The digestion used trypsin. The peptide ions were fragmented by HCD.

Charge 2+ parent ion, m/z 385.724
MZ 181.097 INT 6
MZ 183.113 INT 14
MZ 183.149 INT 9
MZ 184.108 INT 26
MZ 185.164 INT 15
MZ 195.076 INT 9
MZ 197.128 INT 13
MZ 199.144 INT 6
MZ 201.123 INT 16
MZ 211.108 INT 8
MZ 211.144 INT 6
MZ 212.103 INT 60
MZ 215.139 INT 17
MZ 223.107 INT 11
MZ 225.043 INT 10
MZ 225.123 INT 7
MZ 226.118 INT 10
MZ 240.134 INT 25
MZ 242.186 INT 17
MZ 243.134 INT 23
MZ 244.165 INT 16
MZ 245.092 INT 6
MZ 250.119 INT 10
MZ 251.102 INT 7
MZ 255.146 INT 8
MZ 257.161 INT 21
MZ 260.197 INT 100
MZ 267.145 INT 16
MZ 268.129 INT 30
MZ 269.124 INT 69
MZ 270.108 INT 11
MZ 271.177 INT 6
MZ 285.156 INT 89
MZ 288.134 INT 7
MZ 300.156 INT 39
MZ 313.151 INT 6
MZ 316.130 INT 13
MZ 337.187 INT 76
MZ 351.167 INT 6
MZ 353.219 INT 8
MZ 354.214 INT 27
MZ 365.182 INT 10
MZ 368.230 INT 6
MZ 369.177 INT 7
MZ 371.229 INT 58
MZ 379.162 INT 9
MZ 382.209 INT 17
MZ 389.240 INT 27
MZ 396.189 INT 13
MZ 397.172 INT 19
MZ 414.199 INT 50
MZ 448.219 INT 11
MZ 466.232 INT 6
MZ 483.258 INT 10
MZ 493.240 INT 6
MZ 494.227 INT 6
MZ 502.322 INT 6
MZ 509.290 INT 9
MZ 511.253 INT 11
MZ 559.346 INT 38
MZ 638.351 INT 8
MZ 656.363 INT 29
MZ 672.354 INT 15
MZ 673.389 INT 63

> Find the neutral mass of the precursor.
Computed: 769.433 Da. Method: (m/z − 1.00728) × 2.

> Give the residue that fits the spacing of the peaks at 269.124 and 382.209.
The peaks are 113.085 apart, matching leucine or isoleucine (L/I) with residue mass 113.084.

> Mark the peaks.
260.197 is y2; 389.240 is y3; 502.322 is y4; 559.346 is y5; 673.389 is y6; 212.103 is b2; 269.124 is b3; 382.209 is b4; 511.253 is b5; 242.186 is y2-H2O; 371.229 is y3-H2O; 656.363 is y6-NH3; 195.076 is b2-NH3; 365.182 is b4-NH3; 493.240 is b5-H2O; 494.227 is b5-NH3; 184.108 is a2; 354.214 is a4; 483.258 is a5; 215.139 is LE-CO internal; 225.123 is LE-H2O internal; 243.134 is LE internal; 285.156 is NGL internal; 300.156 is GLE internal; 414.199 is NGLE internal

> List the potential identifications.
  PNGLELK [confident, 98%]

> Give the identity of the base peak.
Peak m/z 260.197 -> y2: the last 2 residues (LK), charge 1+.

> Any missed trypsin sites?
No missed cleavages.

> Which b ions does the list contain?
b2, b3, b4 and b5.